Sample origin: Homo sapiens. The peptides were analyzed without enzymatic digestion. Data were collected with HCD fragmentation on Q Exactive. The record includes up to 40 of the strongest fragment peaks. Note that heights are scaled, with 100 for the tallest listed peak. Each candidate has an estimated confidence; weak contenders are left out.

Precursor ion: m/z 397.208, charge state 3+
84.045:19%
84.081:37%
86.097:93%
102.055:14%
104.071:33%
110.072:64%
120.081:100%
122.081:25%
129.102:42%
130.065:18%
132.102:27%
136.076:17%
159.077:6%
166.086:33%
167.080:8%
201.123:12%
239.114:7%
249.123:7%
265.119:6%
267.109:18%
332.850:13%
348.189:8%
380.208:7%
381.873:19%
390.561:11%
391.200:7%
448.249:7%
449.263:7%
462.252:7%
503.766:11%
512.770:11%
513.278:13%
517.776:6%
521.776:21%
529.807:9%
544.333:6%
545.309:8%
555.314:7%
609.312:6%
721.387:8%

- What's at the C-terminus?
  Phenylalanine (F).

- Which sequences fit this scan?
  HEVSKRWTF (prob. 0.99)

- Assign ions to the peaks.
  E-H2O immonium = 84.045, K-NH3 immonium = 84.081, E immonium = 102.055, H immonium = 110.072, F immonium = 120.081, y1 = 166.086, a2 = 239.114, y2-H2O = 249.123, b2 = 267.109, b8-H2O++ = 503.766, b8++ = 512.770, y8-H2O++ = 517.776, y4 = 609.312